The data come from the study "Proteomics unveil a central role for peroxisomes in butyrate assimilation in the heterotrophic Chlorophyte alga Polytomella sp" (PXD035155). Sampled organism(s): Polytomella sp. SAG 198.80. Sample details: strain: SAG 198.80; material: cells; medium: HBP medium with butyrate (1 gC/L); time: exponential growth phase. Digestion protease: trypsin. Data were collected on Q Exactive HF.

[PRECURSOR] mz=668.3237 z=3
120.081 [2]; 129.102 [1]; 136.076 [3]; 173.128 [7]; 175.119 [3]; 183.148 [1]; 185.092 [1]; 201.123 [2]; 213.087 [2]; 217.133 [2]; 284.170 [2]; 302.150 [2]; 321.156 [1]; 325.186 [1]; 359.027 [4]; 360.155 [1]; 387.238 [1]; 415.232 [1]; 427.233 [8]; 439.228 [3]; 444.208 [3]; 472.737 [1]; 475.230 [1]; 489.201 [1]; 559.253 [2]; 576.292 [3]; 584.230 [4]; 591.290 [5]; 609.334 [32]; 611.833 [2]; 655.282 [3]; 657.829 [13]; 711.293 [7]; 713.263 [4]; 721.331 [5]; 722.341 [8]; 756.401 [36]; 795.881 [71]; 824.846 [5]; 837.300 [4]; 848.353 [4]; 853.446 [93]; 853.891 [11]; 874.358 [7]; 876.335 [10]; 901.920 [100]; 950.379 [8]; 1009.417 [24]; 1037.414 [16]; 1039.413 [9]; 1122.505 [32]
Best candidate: SLPDFEYYLPFGLTYR plus a sodium ion in place of a proton (+21.982 Da), site not determined
Confidence: fairly high
Fragment matches:
- 175.119: y_1
- 439.228: y_3
- 609.334: y_5
- 756.401: y_6
- 853.446: y_7
- 427.233: y_7 2+
- 722.341: y_11 2+
- 795.881: y_12 2+
- 901.920: y_14 2+
- 201.123: b_2
- 711.293: b_6
- 874.358: b_7
- 1037.414: b_8
- 321.156: y_2-NH3
- 173.128: a_2
- 185.092: int(PD-CO)
- 213.087: int(PD)
- 302.150: int(PFG)
- 360.155: int(PDF)
- 415.232: int(LPFG)
- 837.300: int(PDFE(na)YY)
- 120.081: F immonium
- 136.076: Y immonium